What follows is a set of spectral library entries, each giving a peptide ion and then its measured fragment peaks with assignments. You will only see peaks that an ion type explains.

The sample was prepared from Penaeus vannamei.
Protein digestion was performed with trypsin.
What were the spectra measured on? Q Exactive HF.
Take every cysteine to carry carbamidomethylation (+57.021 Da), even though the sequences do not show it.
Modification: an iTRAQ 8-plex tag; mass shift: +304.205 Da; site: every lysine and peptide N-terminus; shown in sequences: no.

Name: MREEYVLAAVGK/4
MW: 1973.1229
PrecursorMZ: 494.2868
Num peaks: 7
136.0754 31 imm Y
451.3137 77 y1
507.2538 41 b5 2+
508.3363 97 y2
556.7872 100 b6 2+
613.3302 91 b7 2+
648.8474 65 b8 2+
P(correct): 99%